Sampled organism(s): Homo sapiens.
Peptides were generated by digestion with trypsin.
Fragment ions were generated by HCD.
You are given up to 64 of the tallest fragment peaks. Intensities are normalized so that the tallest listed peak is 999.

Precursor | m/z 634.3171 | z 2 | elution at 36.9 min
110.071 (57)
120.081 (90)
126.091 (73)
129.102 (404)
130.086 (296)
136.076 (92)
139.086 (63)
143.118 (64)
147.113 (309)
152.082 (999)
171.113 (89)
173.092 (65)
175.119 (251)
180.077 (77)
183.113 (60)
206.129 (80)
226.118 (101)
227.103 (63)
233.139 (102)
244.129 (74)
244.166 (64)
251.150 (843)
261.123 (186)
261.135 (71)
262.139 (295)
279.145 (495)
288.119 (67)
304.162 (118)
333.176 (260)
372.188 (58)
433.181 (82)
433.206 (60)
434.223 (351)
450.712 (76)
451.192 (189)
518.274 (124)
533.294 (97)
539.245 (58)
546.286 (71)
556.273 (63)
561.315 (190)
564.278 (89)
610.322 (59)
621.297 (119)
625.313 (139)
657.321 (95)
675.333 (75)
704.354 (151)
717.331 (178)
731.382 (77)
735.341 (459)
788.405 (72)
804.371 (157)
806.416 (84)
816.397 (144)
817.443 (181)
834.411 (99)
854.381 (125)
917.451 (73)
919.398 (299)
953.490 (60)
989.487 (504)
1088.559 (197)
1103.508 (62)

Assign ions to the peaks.
Imm-H at 110.071, y_1-H2O at 129.102, y_1-NH3 at 130.086, internal LG-CO at 143.118, y_1 at 147.113, a_1 at 152.082, internal LG at 171.113, internal TA at 173.092, b_1 at 180.077, y_2-H2O at 244.129, a_2 at 251.150, b_2-H2O at 261.135, y_2 at 262.139, b_2 at 279.145, internal TAD at 288.119, y_3 at 333.176, internal GNVT at 372.188, b_4-H2O at 433.181, y_4 at 434.223, b_4 at 451.192, y_5 at 533.294, b_5 at 564.278, b_6 at 621.297, prec-H2O(2+) at 625.313, y_7 at 704.354, b_7-H2O at 717.331, b_7 at 735.341, a_8 at 806.416, b_8-H2O at 816.397, y_8 at 817.443, b_8 at 834.411, b_9-H2O at 917.451, y_10 at 989.487, y_11 at 1088.559, b_11-H2O at 1103.508

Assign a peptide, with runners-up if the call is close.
{"(+42.01)-HVGDLGNVTADK": "99%"}

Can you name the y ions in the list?
y1, y2, y3, y4, y5, y7, y8, y10 and y11.

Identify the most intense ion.
The peak at m/z 152.082 is a_1: the first residue (H), charge 1+, minus CO.

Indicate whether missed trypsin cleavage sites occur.
No, none.

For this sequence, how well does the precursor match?
A theoretical m/z of 634.3175 puts the error at -0.6 ppm.